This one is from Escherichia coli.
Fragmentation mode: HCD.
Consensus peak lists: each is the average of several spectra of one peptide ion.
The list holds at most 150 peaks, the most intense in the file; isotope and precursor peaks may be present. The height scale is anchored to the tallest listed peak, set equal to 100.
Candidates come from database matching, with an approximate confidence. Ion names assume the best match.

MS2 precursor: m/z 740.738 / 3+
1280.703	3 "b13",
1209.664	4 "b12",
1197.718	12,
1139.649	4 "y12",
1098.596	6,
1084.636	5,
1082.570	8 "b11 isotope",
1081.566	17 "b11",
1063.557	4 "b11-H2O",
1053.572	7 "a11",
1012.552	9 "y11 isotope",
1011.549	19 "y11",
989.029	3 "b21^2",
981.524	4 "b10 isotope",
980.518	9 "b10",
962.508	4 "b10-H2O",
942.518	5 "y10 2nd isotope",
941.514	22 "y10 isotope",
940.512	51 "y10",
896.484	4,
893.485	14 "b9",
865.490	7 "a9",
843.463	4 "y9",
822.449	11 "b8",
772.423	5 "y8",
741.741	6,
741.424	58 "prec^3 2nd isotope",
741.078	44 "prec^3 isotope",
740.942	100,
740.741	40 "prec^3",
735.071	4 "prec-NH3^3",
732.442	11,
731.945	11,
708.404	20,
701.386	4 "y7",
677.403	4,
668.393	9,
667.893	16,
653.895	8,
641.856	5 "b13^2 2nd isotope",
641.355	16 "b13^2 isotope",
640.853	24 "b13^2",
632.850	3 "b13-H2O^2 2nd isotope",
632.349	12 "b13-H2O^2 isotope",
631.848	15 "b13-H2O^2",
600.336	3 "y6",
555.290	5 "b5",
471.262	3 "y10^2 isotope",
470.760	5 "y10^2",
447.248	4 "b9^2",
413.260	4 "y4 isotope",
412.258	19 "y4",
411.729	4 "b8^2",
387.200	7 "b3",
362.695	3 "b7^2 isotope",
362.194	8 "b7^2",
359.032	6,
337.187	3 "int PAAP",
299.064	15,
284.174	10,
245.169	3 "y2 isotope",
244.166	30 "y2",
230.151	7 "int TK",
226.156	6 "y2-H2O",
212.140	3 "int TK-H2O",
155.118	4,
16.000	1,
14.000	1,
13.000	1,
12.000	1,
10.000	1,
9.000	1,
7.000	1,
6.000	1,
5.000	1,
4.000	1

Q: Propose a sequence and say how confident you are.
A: RTEPAAPVASTKAPAATSTPAPK (near certain, 99%)

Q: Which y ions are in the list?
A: y2, y4, y6, y7, y8, y9, y10, y11 and y12.

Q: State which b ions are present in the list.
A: b3, b5, b7, b8, b9, b10, b11, b12, b13 and b21.